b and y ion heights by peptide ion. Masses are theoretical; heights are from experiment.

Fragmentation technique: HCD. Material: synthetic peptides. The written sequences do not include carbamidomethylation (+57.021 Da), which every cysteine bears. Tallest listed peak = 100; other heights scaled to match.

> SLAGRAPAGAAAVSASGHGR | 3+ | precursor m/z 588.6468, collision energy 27
[175.119,2] y1
[201.123,8] b2
[232.140,3] y2
[257.130,2] y5^2
[272.160,1] b3
[292.649,4] y6^2
[336.165,13] y7^2
[362.709,1] b8^2
[369.199,4] y3
[385.699,14] y8^2
[391.219,3] b9^2
[421.217,8] y9^2
[426.221,13] y4
[426.738,26] b10^2
[456.736,6] y10^2
[462.257,62] b11^2
[485.283,1] b5
[492.254,1] y11^2
[497.775,54] b12^2
[513.253,29] y5
[520.765,1] y12^2
[547.309,14] b13^2
[556.320,2] b6
[584.290,33] y6
[590.825,9] b14^2
[669.860,1] b16^2
[671.322,100] y7
[724.410,4] b8
[746.890,4] y17^2
[766.900,2] b18^2
[770.390,35] y8
[781.432,4] b9
[782.409,23] y18^2
[795.411,2] b19^2
[841.427,15] y9
[852.469,16] b10
[912.465,4] y10
[923.506,15] b11
[994.543,30] b12
[1093.611,4] b13
[1180.643,1] b14

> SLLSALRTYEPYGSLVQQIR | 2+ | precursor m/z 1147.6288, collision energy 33
[175.119,35] y1
[201.123,14] b2
[288.203,4] y2
[314.207,8] b3
[401.239,2] b4
[416.262,3] y3
[472.277,4] b5
[544.320,8] y4
[585.361,3] b6
[643.389,4] y5
[741.462,16] b7
[769.896,4] b14^2
[842.509,4] b8
[855.452,10] y14^2
[900.526,8] y8
[947.513,7] y16^2
[1005.573,7] b9
[1134.615,66] b10
[1160.642,100] y10
[1289.685,14] y11
[1394.731,4] b12
[1452.748,15] y12
[1553.796,16] y13
[1750.937,3] b16

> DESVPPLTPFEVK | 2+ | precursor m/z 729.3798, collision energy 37
[147.113,14] y1
[245.077,72] b2
[246.181,18] y2
[332.109,34] b3
[375.224,4] y3
[465.768,15] y8^2
[514.295,36] y9^2
[522.292,4] y4
[619.345,55] y5
[720.393,23] y6
[833.477,10] y7
[930.529,41] y8
[1027.582,100] y9

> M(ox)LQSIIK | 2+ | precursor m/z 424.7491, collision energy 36
[147.113,100] y1
[260.197,30] y2
[261.127,8] b2
[373.281,4] y3
[389.185,7] b3
[460.313,15] y4
[588.372,8] y5
[701.456,5] y6